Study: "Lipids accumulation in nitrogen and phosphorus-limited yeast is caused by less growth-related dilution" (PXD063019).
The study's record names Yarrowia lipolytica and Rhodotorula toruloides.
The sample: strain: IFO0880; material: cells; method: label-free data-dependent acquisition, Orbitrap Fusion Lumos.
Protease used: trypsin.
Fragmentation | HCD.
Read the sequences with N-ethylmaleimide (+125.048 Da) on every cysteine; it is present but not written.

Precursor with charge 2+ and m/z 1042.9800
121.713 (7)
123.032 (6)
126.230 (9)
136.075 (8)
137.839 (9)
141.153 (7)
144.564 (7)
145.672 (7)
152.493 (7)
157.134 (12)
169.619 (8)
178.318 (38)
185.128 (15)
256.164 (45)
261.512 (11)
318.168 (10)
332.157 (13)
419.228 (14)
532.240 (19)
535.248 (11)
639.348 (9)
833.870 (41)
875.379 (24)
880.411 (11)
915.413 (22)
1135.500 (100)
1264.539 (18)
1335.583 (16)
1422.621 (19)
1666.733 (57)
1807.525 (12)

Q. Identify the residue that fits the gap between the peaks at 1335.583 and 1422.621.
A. The gap amounts to 87.038; the matching residue is serine (S) at residue mass 87.032.

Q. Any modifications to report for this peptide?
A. The answer is no.

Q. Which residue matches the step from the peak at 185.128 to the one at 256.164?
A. The interval measures 71.036 and matches alanine (A), residue mass 71.037.

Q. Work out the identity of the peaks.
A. y5 at 535.248, y8 +PQD at 875.379, y10 +PY at 1135.500, y11 +E at 1264.539, y12 +A at 1335.583, y13 +S at 1422.621, y15 +PF at 1666.733, y15²⁺ at 833.870, y16²⁺ +Y at 915.413, b2 +AI at 185.128, b3 +A at 256.164, b4 +Y at 419.228, a2 at 157.134, internal-PFSAE at 532.240, imm(Y) at 136.075

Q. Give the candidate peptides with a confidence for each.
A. AIAYPFSAEPYPQDTSGDR [very strong]

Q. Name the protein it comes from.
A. PX domain-containing protein (AAT19DRAFT_9228, A0A2T0AJP6, Rhodotorula toruloides), residues 65 to 83.

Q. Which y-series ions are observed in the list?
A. y5, y8, y10, y11, y12, y13, y15 and y16.

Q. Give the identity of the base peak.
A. What appears at m/z 1135.500 is y10, namely the last 10 residues (PYPQDTSGDR), charge 1+.